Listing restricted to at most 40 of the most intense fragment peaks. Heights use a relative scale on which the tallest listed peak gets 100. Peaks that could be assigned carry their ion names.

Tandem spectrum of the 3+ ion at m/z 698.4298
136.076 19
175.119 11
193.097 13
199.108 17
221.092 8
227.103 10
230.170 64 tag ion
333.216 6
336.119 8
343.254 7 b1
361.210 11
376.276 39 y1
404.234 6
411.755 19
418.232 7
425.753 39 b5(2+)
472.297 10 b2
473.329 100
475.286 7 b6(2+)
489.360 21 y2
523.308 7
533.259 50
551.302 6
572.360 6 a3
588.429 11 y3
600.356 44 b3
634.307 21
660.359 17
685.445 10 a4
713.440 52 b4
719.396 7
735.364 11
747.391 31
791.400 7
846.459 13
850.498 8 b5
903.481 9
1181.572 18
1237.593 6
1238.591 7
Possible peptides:
#1 [TMT6plex]-LEQIHVLENSLVLK[TMT6plex] (prob. 99%)
Mods: a TMT 6/10/11-plex tag on the N-terminus and a TMT 6/10/11-plex tag on K14
Formula: C90[13C]8H167N21[15N]2O26
Calculated mass: 2092.2662 Da
Error: +0.7 ppm
Cleavages seen: 9 of 13
Stretches of unproven order: L7-L11

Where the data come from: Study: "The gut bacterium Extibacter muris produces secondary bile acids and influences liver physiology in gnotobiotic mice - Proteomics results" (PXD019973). Species sampled: Mus musculus. Experimental condition: material: liver. The proteins were cleaved with trypsin. Measurements were performed with Q Exactive HF as the instrument.